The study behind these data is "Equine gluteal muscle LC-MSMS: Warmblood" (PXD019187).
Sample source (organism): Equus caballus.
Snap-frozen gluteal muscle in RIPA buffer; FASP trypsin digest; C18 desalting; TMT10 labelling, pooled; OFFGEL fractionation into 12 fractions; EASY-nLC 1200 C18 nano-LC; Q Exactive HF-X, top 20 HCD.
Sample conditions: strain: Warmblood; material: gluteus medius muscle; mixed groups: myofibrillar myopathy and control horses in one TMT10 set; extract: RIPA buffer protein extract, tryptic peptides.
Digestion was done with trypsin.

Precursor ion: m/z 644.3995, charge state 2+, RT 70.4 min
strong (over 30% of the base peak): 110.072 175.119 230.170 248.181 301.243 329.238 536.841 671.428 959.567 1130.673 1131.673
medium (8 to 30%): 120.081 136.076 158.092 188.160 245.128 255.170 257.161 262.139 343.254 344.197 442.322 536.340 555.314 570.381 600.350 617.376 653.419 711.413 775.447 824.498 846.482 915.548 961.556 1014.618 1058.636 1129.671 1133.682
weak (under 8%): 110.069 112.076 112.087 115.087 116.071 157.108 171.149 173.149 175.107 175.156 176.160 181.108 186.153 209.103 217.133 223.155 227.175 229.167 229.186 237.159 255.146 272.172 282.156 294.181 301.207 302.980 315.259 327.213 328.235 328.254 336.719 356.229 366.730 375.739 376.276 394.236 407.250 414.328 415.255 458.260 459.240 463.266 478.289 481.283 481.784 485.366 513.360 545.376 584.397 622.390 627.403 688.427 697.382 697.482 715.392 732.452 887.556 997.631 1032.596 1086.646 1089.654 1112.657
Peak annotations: cleaved tag 230.170; y1 175.119; b1 329.238; b5 671.428; y9 959.567; a1 301.243; b7 915.548; b2 442.322; y8 846.482; y7 775.447; PFV internal 344.197; y5 617.376; immonium F 120.081; b5-H2O 653.419; b4 570.381; b8 1014.618; y1-NH3 158.092; y5-NH3 600.350; y2-NH3 257.161; b3 513.360; immonium R-NH3 112.087; a7 887.556; a2 414.328; y3-NH3 356.229; a3 485.366; y1-H2O 157.108
Top hit: (+229.16)-VLAGTPFVVR, 99%
Modifications: a TMT 6/10/11-plex tag on the N-terminus | Calculated mass: 1286.7913 Da | Mass error: -5.4 ppm | Explained intensity: 42% | Bond coverage: 8 of 9 | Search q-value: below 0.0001 | Protein match: Tyrosine kinase 2 (ICAM3, F6SIE2) | Neutral mass: 1286.784 Da